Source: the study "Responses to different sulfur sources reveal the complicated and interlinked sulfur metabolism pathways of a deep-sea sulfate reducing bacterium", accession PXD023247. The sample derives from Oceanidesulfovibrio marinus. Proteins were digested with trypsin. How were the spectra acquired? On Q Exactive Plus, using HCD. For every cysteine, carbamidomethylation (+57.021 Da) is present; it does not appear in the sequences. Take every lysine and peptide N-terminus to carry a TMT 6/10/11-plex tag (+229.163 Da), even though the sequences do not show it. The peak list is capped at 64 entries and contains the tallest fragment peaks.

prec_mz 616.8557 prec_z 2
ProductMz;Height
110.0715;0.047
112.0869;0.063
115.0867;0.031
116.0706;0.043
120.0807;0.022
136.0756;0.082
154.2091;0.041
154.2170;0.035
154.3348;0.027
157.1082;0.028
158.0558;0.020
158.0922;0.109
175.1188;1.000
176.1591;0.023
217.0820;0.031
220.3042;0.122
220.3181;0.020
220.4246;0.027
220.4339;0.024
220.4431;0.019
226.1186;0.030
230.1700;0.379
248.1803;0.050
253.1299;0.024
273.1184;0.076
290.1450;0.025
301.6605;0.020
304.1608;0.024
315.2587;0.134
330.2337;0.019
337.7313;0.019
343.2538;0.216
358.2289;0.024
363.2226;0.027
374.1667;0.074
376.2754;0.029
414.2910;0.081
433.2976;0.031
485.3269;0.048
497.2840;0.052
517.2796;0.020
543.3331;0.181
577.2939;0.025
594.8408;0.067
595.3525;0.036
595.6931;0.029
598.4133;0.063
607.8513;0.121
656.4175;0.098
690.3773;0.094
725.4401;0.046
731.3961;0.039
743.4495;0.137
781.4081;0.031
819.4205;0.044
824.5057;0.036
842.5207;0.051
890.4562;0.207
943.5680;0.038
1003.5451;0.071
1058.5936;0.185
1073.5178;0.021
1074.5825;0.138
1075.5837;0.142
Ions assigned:
* 175.1188 = y1 +R
* 290.1450 = y2 +D
* 577.2939 = y5 +SVT
* 690.3773 = y6 +L
* 819.4205 = y7 +E
* 890.4562 = y8 +A
* 343.2538 = b1 +I
* 414.2910 = b2 +A
* 543.3331 = b3 +E
* 656.4175 = b4 +L
* 743.4495 = b5 +S
* 842.5207 = b6 +V
* 943.5680 = b7 +T
* 1058.5936 = b8 +D
* 157.1082 = y1-H2O
* 158.0922 = y1-NH3
* 273.1184 = y2-NH3
* 374.1667 = y3-NH3
* 725.4401 = b5-H2O
* 824.5057 = b6-H2O
* 315.2587 = a1
* 607.8513 = p-H2O++
* 217.0820 = int. TD
* 112.0869 = Imm-R-NH3
* 230.1700 = cleaved tag
Candidates:
#1 IAELSVTDR: confident, 99%
Monoisotopic mass: 1231.6975 Da | Precursor mass error: -0.5 ppm | Matched intensity: 68% | Backbone bonds with an ion: 8 of 8 | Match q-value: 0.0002 | Neutral mass: 1231.697 Da